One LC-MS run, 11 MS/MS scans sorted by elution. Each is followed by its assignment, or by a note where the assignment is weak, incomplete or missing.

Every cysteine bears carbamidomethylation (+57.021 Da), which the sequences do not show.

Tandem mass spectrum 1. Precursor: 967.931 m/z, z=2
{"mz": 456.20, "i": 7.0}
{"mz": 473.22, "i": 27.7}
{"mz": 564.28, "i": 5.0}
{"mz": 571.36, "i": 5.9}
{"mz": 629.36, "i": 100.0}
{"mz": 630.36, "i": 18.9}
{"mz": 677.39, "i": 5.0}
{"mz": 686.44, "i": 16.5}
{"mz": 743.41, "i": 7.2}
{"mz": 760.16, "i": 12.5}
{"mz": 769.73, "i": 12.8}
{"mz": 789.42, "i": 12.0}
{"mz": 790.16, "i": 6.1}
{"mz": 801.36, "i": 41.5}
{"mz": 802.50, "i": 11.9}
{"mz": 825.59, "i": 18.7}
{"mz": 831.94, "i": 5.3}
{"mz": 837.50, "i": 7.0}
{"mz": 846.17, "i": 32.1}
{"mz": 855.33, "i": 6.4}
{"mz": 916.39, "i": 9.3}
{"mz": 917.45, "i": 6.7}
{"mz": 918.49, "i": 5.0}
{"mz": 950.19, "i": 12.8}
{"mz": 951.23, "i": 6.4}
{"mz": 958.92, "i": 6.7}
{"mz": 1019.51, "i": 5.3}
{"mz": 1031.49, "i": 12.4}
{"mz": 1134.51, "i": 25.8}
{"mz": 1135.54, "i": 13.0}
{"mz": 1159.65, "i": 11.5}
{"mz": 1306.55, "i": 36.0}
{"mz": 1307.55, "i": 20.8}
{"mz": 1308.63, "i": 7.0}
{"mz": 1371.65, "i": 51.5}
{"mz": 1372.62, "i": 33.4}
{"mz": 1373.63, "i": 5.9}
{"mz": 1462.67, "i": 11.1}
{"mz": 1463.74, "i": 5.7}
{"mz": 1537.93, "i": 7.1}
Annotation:
y6	629.36
y13	1371.65
y8	801.36
b12	1306.55
y13 M+1	1372.62
y4	473.22
b10	1134.51
b12 M+1	1307.55
y6 M+1	630.36
y15(2+)	825.59
y13(2+)	686.44
b10 M+1	1135.54
y14(2+)	760.16
y10	1031.49
y8 M+1	802.50
y11	1159.65
b14	1462.67
y9	916.39
b16(2+)	837.50
y4-NH3	456.20
parent-H2O(2+)	958.92
y9 M+1	917.45
y11-H2O(2+)	571.36
b14 M+1	1463.74
b9	1019.51
b5	564.28
y13-H2O(2+)	677.39
Shortlist: {"VGEMFPDKDDGN[+0.9840]GVPNSR": "98%"}
Bonds covered: 10 of 17

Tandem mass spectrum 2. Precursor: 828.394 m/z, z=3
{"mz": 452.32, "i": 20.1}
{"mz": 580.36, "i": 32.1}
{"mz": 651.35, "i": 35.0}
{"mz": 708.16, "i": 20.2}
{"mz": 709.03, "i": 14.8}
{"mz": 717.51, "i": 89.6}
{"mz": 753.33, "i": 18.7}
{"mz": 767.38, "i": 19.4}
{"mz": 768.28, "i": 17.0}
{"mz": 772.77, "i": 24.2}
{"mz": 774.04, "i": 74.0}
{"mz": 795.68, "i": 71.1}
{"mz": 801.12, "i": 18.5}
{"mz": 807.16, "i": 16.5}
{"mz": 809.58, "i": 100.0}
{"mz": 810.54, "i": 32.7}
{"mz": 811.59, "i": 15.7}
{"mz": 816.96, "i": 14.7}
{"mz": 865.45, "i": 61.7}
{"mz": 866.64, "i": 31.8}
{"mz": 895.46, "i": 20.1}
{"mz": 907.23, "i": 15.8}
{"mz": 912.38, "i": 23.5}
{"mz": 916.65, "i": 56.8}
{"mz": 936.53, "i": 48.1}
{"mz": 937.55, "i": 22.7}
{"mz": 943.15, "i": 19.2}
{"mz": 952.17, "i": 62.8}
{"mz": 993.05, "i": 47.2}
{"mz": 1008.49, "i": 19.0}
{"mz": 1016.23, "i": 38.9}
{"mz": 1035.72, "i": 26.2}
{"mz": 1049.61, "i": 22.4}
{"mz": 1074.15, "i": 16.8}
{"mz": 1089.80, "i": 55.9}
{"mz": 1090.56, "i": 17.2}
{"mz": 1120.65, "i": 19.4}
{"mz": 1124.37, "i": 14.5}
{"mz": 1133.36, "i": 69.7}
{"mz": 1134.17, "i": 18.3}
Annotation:
b18(2+)	809.58
b16(2+)	717.51
b17(2+)	774.04
b24(2+)	1133.36
b21(2+)	952.17
y8	865.45
b20(2+)	916.65
b23(2+)	1089.80
y9	936.53
b22(2+)	1016.23
y6	651.35
y5	580.36
y8 M+1	866.64
y9 M+1	937.55
y10	1049.61
y4	452.32
y11	1120.65
b21-H2O(2+)	943.15
Shortlist: {"HPDGTAEGPAGVDSAAIADVAQFSAK as its M+1 isotope": "25%", "none of these": "75%"}

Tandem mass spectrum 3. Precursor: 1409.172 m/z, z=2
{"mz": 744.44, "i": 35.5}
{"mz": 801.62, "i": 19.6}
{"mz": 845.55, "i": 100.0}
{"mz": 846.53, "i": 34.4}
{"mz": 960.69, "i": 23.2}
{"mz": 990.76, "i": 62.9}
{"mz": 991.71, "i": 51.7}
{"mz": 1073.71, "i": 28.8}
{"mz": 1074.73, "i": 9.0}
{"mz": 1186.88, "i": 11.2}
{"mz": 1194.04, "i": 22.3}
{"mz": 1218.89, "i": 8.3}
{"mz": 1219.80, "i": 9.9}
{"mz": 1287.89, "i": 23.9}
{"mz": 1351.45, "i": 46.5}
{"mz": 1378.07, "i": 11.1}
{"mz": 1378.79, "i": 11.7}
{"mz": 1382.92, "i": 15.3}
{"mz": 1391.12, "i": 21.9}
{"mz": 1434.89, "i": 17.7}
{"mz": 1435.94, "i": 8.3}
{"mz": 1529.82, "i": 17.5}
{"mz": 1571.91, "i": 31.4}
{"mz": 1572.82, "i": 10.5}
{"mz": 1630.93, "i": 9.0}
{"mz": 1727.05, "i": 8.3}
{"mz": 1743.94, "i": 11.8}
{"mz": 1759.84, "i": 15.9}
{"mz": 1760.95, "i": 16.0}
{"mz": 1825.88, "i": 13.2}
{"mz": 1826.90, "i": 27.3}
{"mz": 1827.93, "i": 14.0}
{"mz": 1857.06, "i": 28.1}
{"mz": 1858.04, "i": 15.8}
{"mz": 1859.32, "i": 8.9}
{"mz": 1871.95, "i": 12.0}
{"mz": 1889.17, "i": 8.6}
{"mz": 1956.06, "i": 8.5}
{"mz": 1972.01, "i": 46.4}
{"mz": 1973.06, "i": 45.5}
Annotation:
y8	845.55
y25(2+)	1351.45
b18	1972.01
b18 M+1	1973.06
y7	744.44
y8 M+1	846.53
y14	1571.91
y10	1073.71
b17	1857.06
y12	1287.89
y9	960.69
y22(2+)	1194.04
y13	1434.89
b14	1529.82
b17 M+1	1858.04
y17-NH3	1871.95
b16	1743.94
y11	1186.88
y14 M+1	1572.82
y10 M+1	1074.73
b15	1630.93
y17	1889.17
y13 M+1	1435.94
Shortlist: {"DSVEGQAQLEGMHFTIIDTPGMVQGR as its M+1 isotope": "90%"}
Bonds covered: 11 of 25

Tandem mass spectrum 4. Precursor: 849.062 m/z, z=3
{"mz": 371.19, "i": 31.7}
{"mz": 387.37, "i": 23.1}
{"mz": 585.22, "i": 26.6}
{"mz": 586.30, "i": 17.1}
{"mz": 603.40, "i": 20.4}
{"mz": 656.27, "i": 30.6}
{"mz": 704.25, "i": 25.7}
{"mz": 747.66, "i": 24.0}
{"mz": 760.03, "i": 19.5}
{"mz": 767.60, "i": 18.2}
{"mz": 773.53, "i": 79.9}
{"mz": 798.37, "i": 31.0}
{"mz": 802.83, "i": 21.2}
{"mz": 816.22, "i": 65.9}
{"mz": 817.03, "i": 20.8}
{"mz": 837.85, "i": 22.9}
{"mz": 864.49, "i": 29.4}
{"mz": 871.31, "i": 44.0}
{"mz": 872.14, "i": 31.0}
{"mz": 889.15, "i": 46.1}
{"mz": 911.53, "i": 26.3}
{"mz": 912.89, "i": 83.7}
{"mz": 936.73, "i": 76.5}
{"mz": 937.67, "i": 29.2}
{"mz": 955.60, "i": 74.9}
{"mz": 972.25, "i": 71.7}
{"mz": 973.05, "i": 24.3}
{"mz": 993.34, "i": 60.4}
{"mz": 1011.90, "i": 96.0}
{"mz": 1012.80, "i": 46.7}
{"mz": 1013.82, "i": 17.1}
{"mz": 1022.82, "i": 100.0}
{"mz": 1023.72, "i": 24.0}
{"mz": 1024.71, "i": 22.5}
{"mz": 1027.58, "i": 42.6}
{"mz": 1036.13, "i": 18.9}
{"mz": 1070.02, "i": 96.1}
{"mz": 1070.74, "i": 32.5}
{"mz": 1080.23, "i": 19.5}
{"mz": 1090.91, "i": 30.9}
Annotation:
y17(2+) or b17(2+)	1022.82
y15(2+)	936.73
y16(2+) or b16(2+)	972.25
y13(2+)	816.22
y8	1027.58
b3	371.19
b6-H2O	656.27
y7	864.49
b5-H2O	585.22
y6	704.25
y12(2+)	747.66
y3	387.37
y5	603.40
b13(2+)	760.03
b18(2+)	1080.23
Shortlist: {"CIN[-17.0265]MTALQHDITHYCTTDLVR": "70%", "none of these": "30%"}

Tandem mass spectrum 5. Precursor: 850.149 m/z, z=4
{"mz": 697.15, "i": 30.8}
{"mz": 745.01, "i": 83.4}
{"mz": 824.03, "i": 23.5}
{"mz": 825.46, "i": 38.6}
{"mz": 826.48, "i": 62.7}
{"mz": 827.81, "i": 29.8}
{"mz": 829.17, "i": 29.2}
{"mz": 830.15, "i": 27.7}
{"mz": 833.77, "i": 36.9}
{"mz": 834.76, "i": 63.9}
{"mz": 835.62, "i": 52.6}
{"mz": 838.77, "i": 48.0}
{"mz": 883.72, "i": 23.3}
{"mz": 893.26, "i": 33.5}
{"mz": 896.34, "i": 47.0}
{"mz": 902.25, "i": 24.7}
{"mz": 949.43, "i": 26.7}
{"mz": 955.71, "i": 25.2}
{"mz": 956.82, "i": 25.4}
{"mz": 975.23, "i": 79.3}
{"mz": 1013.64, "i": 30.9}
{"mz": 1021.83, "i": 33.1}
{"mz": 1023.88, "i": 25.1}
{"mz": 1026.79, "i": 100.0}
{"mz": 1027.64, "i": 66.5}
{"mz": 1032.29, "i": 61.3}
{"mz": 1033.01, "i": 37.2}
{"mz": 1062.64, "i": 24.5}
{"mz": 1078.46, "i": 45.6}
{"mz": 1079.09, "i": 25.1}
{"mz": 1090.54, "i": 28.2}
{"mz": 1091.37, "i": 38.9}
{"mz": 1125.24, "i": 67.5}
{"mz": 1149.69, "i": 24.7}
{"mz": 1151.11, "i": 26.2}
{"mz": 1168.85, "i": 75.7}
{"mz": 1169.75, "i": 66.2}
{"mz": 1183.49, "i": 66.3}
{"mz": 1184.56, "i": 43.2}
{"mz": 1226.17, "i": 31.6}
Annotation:
b12(2+)	745.01
y20(2+)	1168.85
y19(2+)	1125.24
b20(2+)	1183.49
b13(2+)	826.48
y18(2+)	1032.29
y8	896.34
b18(2+)	1078.46
y7	825.46
b17(2+)	1021.83
y6	697.15
y28(3+)	1090.54
b8	949.43
y17(2+)	955.71
b10	1149.69
b9	1062.64
Shortlist: {"KYESILSQLSWDYGAVYIPLHAQCTDSSK, carrying a calcium ion in place of two protons (+37.947 Da) at an undetermined site": "90%"}

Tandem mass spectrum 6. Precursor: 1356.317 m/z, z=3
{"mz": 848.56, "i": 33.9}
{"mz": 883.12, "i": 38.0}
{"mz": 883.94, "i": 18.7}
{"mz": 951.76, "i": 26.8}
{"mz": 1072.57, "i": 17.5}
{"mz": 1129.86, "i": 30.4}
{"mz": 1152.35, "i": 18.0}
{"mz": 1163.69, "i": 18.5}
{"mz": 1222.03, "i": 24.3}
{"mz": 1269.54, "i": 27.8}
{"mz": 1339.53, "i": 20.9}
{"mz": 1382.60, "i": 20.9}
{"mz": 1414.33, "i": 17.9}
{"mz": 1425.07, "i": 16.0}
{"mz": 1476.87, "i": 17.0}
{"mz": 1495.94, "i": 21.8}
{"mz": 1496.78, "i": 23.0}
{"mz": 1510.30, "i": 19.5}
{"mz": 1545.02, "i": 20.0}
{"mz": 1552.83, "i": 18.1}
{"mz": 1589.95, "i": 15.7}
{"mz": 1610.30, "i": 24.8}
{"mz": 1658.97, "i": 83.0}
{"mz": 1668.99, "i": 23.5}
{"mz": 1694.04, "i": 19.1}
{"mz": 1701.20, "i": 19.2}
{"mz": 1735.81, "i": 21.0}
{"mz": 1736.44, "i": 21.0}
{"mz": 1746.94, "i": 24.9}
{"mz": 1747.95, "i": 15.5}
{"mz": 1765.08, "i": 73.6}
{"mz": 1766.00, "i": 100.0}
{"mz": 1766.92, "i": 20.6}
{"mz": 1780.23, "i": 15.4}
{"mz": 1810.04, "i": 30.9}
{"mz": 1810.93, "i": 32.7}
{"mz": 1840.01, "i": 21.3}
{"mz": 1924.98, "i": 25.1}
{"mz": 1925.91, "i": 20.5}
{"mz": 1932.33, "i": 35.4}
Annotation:
y17 M+1	1766.00
y30(2+)	1658.97
y17	1765.08
y17(2+)	883.12
b34(2+)	1932.33
y9	848.56
y21(2+) or y31(3+)	1129.86
y34(3+)	1269.54
y18(2+)	951.76
y17-H2O	1746.94
b27(2+)	1610.30
b32(2+)	1840.01
b11	1382.60
y28(2+)	1510.30
y32(3+) or b30-H2O(3+)	1163.69
b26(2+) or y15-H2O	1552.83
b19(2+)	1152.35
y20(2+)	1072.57
y26(2+)	1425.07
y17-H2O M+1	1747.95
Shortlist: {"NFWMTAHCGNYIELADLQ[+0.9840]HPPSIFFLDTVSATGQGK": "60%", "NFWMTAHCGN[+0.9840]YIELADLQHPPSIFFLDTVSATGQGK": "10%", "NFWMTAHCGNYIELADLQHPPSIFFLDTVSATGQGK as its M+1 isotope": "5%", "none of these": "25%"}

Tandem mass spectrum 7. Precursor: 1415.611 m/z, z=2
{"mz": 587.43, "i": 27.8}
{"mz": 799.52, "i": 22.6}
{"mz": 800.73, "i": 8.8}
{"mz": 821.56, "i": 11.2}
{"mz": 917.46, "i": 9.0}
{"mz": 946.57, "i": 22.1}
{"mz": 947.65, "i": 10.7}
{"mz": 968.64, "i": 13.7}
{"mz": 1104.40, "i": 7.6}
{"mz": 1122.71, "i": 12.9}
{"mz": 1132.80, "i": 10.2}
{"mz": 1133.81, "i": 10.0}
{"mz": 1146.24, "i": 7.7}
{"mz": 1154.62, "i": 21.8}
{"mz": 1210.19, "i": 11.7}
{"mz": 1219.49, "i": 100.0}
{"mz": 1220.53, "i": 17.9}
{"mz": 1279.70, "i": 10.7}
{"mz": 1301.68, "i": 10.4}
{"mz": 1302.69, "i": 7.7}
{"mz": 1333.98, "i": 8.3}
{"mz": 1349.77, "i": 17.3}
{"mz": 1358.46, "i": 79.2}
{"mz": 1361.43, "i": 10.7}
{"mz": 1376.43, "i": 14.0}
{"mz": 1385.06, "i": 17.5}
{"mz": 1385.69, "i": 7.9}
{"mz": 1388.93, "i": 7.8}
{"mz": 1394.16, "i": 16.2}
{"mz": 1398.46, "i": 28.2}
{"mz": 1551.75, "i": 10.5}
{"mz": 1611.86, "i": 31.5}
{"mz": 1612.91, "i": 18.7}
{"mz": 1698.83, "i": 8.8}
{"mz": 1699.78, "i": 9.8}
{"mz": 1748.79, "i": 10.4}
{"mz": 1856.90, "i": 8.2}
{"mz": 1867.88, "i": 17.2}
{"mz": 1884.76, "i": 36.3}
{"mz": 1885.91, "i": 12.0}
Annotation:
b10	1219.49
y22(2+)	1358.46
b15	1884.76
y13	1611.86
y5	587.43
y7	799.52
y8	946.57
y19(2+)	1154.62
y13 M+1	1612.91
b10 M+1	1220.53
b15 M+1	1885.91
y20-H2O(2+)	1210.19
y8 M+1	947.65
y10	1279.70
b13	1551.75
y14	1748.79
y9	1132.80
b14 M+1	1699.78
b8-H2O	917.46
b14	1698.83
Shortlist: {"DYDELGNQFDCTAFWFPDNQVVK with a sodium ion in place of a proton (+21.982 Da); the site is not settled": "40%", "none of these": "60%"}

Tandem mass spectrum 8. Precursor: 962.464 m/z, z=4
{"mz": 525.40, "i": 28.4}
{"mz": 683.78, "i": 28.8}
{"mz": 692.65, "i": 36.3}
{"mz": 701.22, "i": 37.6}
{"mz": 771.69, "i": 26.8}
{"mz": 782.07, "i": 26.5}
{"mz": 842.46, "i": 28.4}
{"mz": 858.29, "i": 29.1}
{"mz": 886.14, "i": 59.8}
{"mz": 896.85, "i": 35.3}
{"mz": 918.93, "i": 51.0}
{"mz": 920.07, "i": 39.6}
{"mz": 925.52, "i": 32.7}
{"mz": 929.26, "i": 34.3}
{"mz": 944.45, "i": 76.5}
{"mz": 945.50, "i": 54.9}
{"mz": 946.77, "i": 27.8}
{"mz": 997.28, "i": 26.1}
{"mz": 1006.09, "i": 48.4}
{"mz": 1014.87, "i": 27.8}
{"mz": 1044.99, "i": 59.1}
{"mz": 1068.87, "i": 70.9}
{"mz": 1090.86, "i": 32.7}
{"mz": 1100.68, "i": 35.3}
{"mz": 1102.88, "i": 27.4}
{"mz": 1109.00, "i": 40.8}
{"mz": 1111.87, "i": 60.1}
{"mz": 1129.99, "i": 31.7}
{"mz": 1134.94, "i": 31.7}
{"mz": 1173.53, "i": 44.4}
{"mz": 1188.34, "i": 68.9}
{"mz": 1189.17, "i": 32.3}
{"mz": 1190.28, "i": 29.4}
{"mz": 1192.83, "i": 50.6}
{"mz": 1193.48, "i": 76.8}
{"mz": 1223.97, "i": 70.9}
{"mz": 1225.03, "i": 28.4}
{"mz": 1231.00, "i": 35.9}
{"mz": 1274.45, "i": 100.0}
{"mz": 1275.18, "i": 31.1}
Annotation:
y23(2+)	1274.45
b10	944.45
y22(2+)	1223.97
y21(2+)	1188.34
b10 M+1	945.50
b18(2+)	918.93
y33(3+)	1192.83
y18(2+)	1006.09
y32(3+)	1173.53
b8	701.22
y8	929.26
y4	525.40
y7	842.46
y18-H2O(2+) or y18-NH3(2+)	997.28
Shortlist: {"ASLGDAEGSRENLTASNYLQVLSGFADESAFVYNTK with a sodium ion in place of a proton (+21.982 Da) (unlocalised)": "40%", "none of these": "60%"}

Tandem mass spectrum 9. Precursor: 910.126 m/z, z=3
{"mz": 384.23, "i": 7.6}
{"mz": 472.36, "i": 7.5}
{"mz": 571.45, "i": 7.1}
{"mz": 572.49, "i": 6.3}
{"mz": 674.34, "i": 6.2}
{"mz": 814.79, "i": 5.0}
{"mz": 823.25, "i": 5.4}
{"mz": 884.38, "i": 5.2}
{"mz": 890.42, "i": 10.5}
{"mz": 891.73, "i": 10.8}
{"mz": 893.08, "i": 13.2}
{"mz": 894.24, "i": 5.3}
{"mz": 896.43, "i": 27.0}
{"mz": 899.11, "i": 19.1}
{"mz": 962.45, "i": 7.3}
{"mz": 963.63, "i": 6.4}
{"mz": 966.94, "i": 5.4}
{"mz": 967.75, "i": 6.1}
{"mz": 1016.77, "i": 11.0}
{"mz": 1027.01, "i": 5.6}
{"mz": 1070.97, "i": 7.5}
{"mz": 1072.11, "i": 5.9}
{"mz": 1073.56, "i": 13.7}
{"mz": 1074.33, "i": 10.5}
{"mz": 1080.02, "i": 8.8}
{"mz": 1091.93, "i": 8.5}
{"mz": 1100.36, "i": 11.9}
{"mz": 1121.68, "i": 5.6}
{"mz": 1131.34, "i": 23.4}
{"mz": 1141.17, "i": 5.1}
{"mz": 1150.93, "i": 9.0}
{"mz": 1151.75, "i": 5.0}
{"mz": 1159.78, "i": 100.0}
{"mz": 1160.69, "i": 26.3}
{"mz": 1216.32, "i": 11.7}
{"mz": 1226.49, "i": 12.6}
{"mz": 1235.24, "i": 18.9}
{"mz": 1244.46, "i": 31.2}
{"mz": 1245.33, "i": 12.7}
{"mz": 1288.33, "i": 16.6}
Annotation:
y22(2+)	1244.46
y22-H2O(2+)	1235.24
y18(2+) or y9-NH3	1073.56
y17(2+)	1016.77
a5	384.23
y4	472.36
y8	962.45
y5	571.45
y11(2+)	674.34
y19-H2O(2+)	1121.68
y16(2+)	966.94
Shortlist: {"GPSGLGNNVN[+0.9840]ELIDAWKEFDVSPLR": "70%", "GPSGLGNN[+0.9840]VNELIDAWKEFDVSPLR": "10%", "none of these": "20%"}
The doubt is over which residue is modified.

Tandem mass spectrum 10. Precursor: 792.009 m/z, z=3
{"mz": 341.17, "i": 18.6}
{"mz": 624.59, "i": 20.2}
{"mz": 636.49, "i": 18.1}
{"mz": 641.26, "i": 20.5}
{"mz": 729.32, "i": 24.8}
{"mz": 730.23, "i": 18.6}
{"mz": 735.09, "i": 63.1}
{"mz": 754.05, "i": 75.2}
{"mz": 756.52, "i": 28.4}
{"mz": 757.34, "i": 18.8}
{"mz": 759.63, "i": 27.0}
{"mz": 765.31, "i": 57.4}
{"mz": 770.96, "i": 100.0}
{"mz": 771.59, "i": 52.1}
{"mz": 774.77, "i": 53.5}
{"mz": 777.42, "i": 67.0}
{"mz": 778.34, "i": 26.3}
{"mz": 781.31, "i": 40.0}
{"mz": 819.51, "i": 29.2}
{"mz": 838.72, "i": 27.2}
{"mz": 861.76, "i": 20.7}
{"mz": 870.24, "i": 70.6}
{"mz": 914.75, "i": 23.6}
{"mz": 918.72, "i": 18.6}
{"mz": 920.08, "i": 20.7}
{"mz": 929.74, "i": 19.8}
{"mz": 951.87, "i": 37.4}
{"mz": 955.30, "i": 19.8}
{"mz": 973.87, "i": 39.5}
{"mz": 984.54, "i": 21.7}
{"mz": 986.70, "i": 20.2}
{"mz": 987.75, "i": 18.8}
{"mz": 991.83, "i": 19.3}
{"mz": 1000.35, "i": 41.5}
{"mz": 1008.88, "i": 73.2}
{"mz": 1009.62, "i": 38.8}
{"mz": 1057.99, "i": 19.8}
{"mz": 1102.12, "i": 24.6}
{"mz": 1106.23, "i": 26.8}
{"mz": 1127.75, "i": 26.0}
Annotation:
y12(2+)	770.96
y16(2+)	1008.88
y14(2+)	870.24
b13-H2O(2+)	765.31
b13(2+)	774.77
y15(2+)	951.87
y13(2+)	819.51
y9	1127.75
b16(2+)	984.54
y5	641.26
b10(2+)	624.59
y7	955.30
b17(2+)	1057.99
b3-H2O	341.17
Shortlist: {"DGWNYTPLFDTAQWSFM[+15.9949]LK + a calcium ion in place of two protons (+37.947 Da) (site open)": "40%", "none of these": "60%"}

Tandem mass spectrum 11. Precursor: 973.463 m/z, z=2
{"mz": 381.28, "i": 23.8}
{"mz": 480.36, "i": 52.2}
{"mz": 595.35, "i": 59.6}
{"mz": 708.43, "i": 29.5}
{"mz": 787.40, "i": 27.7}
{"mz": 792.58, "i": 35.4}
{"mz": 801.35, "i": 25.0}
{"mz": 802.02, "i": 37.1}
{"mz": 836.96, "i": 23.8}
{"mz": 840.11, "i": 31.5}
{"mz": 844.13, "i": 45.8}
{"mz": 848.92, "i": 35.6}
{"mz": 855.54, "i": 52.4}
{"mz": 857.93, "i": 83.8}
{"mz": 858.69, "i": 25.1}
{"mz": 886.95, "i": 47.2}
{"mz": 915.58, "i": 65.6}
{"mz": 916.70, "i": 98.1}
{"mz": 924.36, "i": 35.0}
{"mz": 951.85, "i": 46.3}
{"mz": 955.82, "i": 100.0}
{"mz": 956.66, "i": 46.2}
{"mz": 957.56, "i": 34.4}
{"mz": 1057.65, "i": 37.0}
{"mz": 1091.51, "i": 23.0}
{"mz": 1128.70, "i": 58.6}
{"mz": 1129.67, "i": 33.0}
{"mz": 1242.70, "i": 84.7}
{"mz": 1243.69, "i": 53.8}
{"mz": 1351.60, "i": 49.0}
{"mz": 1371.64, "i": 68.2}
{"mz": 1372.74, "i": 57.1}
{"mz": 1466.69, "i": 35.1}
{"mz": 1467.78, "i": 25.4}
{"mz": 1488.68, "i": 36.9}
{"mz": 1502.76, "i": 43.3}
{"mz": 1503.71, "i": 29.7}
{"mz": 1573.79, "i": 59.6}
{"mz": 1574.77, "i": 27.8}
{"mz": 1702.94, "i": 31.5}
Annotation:
y12	1242.70
b15(2+)	857.93
y13	1371.64
y6	595.35
y15	1573.79
y11	1128.70
y13 M+1	1372.74
y12 M+1	1243.69
y8	855.54
b12	1351.60
y14	1502.76
y10	1057.65
b13	1488.68
y11 M+1	1129.67
y16	1702.94
y14 M+1	1503.71
y7	708.43
y15 M+1	1574.77
b7-NH3	801.35
b10	1091.51
Shortlist: {"DKEAMENATTFLDLLGGV with a sodium ion in place of a proton (+21.982 Da); the site is not settled": "90%"}

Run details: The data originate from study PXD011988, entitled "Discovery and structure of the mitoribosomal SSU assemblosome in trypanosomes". organism=Trypanosoma brucei brucei TREU927. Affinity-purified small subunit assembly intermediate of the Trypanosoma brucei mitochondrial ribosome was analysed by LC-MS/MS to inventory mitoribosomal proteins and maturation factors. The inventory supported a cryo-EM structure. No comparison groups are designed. Sample details: strain: TREU927; material: affinity-purified mitoribosomal small subunit assembly intermediate. The digesting enzyme was trypsin. Spectra were acquired on LTQ Orbitrap Elite. MS2 resolution: low (0.5 m/z tolerance).